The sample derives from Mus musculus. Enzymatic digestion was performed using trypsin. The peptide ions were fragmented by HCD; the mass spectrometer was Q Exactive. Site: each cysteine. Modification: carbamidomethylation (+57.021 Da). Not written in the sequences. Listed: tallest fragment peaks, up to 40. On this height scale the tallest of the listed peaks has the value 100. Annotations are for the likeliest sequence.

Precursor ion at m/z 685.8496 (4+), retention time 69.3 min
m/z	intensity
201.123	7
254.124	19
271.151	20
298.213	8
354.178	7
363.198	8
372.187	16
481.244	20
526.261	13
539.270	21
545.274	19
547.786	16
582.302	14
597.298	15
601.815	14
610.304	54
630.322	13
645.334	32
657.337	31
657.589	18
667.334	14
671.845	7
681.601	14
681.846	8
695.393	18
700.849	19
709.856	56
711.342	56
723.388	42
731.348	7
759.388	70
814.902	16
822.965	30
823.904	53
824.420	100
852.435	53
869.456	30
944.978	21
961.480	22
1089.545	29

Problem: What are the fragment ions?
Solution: internal-SI 201.123, b2-NH3 254.124, b2 271.151, internal-EK[+114.0429]-H2O 354.178, y3 363.198, internal-EK[+114.0429] 372.187, y8 2+ 481.244, y4 526.261, b5 539.270, y10 2+ 545.274, b9 2+ 547.786, y5 597.298, y11 2+ 601.815, b6 610.304, y16 3+ 630.322, y12 2+ 645.334, y23 4+ 657.337, y23 4+ isotope 657.589, a7 695.393, y13-H2O 2+ 700.849, y13 2+ 709.856, y6 711.342, b7 723.388, y14 2+ 759.388, y15-H2O 2+ 814.902, y15 2+ 823.904, y7 824.420, b8 852.435, y16 2+ 944.978, y8 961.480, y10 1089.545

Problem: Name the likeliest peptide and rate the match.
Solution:
1. NRPGNALEK[+114.0429]EVESIGAHLNAYSTR (confident, 99%)